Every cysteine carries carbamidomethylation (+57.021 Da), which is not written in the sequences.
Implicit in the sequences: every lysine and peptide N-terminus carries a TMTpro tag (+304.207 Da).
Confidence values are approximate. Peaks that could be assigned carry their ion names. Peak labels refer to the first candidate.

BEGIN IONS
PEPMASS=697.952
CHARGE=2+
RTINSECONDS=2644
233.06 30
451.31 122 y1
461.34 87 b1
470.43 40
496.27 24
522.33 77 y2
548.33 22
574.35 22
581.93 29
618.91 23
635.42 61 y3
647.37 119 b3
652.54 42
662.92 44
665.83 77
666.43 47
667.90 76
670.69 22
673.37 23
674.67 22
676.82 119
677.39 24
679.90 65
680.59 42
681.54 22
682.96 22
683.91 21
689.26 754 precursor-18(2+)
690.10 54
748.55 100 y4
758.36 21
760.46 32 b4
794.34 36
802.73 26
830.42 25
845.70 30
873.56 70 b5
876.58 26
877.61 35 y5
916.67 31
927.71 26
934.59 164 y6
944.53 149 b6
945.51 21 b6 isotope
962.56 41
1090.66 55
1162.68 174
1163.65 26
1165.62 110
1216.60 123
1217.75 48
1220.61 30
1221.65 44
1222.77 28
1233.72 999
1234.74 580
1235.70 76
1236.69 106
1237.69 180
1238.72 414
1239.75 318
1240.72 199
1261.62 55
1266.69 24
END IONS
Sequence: RGEIIAK [confident]
Modified residues: only the fixed ones
Matched intensity: 27%
Bond coverage: 6 of 6
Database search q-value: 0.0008
Source protein: Heterogeneous nuclear ribonucleoprotein M (Hnrnpm, Q9D0E1)
Taxon: Mus musculus
Neutral mass: 1393.889 Da

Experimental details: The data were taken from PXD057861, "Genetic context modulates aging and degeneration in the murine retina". The specimen is from Mus musculus. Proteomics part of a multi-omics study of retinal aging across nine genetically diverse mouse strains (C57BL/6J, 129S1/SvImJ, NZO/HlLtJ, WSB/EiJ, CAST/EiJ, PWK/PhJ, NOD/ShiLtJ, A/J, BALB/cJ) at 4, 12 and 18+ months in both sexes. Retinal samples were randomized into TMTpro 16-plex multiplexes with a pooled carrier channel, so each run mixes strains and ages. Conditions of this sample: material: retina; mixed conditions: nine mouse strains at 4, 12 and 18 months, both sexes, plus pooled carrier channel. The protease here was trypsin. Fragmentation: CID; instrument: Orbitrap Eclipse. Low-resolution MS/MS; allow 0.5 m/z on fragment masses.